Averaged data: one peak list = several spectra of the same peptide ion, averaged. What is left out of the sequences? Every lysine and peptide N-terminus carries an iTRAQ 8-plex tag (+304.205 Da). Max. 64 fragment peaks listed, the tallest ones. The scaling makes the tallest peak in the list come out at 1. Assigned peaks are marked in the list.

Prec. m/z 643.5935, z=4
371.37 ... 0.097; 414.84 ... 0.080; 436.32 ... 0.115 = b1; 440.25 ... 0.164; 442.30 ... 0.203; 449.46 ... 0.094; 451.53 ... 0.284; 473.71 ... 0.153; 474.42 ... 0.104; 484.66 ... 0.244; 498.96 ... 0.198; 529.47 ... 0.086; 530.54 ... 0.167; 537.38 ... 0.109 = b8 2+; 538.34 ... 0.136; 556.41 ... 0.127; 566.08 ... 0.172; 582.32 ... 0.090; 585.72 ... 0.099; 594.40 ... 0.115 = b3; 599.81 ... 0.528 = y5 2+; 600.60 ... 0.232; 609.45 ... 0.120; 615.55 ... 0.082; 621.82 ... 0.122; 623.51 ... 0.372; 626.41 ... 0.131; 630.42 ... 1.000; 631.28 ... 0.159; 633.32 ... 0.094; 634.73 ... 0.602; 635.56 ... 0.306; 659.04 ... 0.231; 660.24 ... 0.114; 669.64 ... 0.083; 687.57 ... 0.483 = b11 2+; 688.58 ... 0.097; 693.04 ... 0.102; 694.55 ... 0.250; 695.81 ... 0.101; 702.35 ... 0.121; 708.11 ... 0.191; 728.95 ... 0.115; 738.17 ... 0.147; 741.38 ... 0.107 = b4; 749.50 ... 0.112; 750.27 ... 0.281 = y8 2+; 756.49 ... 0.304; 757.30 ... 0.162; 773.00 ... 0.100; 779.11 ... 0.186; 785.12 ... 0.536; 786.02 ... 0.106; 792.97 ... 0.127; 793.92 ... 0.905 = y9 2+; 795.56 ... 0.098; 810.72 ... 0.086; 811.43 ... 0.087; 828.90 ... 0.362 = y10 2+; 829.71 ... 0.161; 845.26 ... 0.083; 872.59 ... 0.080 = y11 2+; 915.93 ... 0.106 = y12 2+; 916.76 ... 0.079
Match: MSAM(ox)SSASDNASDLKK
Certainty: 75%
Not ruled out: M(ox)SAMSSASDNASDLKK (25%)
The fragments leave the site open.
From protein: ATP synthase gamma chain 1, chloroplastic (ATPC1, Q01908); Protein's organism: Arabidopsis thaliana

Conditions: Taxon: Arabidopsis thaliana. Fragmentation method: CID. Fragment m/z values are accurate only to about 0.5.